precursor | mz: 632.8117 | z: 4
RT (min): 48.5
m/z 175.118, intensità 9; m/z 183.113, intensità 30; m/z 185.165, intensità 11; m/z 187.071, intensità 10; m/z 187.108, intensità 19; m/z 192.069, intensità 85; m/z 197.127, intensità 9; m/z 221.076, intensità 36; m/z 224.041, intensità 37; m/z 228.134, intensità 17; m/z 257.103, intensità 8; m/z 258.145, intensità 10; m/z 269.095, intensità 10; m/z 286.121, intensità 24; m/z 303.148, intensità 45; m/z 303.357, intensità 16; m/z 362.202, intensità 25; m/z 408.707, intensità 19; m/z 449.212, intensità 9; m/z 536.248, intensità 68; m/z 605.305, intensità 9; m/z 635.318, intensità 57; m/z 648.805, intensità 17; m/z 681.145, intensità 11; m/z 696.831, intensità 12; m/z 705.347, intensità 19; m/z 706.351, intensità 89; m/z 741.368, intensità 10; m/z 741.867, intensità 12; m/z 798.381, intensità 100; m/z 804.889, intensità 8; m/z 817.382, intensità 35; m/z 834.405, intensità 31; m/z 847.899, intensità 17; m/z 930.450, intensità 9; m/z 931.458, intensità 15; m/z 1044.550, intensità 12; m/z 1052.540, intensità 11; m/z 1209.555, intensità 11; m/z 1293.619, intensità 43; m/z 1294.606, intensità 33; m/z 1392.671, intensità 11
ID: C(+71.04)KPVN(-17.03)TFVHESLADVQAVC(+71.04)SQK, very weak
Measured neutral mass: 2527.218 Da
Interpreted peaks: {"int AD": 187.071, "int PV": 197.127, "int VQ": 228.134, "y2-NH3": 258.145, "b2-NH3": 286.121, "b2": 303.148, "y3": 362.202, "y7-H2O++": 408.707, "y4": 536.248, "y5": 635.318, "b11++": 648.805, "b12-NH3++": 696.831, "b12++": 705.347, "y6": 706.351, "b14++": 798.381, "y7-NH3": 817.382, "y7": 834.405, "b10": 1209.555, "b12-NH3": 1392.671}

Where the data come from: The sample is from Mus musculus. Recorded for this sample: strain: NIH-3T3; material: fibroblast cells; treatment: retroviral transduction of ARHGAP36-LAP; time: 24 hours after transduction; medium: DMEM with 10% calf serum; extract: LAP tandem affinity purification (anti-GFP and S-protein beads), on-bead digest. The protease used was trypsin.